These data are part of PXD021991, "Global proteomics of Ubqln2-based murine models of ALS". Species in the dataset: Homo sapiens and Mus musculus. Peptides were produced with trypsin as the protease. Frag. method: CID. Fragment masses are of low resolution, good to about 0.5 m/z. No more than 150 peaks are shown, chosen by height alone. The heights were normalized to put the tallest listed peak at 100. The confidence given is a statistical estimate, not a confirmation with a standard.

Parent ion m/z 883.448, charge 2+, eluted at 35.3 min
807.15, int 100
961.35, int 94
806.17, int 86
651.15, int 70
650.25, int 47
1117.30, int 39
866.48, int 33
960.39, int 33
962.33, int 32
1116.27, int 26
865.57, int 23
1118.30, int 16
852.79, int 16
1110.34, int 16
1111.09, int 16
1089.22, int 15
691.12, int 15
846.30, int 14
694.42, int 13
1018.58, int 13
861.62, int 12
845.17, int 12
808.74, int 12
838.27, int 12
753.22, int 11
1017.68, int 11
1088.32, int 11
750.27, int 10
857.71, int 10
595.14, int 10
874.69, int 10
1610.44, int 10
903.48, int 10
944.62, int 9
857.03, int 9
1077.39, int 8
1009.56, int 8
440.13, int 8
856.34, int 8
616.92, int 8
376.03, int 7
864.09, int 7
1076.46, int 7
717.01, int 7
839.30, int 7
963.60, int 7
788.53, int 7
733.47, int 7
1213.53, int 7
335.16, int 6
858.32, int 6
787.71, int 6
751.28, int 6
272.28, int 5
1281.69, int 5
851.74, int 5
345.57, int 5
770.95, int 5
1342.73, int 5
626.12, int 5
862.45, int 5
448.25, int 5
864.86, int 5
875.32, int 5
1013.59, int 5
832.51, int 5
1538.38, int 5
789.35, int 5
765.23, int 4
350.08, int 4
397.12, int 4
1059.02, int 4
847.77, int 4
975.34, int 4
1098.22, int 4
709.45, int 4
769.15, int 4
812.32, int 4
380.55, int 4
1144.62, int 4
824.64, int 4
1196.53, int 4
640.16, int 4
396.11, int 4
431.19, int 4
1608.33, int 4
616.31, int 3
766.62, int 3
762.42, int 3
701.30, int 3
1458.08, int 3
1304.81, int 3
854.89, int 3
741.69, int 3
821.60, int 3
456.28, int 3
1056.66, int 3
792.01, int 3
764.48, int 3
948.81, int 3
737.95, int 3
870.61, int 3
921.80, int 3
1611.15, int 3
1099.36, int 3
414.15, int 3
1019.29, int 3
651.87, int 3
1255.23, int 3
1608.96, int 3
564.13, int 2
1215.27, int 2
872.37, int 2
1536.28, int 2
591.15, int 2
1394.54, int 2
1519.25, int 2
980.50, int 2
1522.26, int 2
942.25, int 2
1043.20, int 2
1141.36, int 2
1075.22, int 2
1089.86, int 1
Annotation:
mz,ion
650.25,y6+
903.48,y9+ +PGV
960.39,y10+ +G
691.12,b5+
1116.27,b10+
1213.53,b11+ +P
845.17,b7-H2O+
1088.32,a10+
806.17,b6+ or y8+
Rank 1: [TMT6plex]-GSSTEDGPGVPPPSPR
Probability: 95%
Formula: C72[13C]4H121N20[15N]O27
Calculated mass: 1764.8845 Da
Intensity explained: 20%
Cleavages seen: 5 of 15
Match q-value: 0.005
Taxon: Mus musculus
Order not shown by the fragments: G1-E5, P8-V10, P12-R16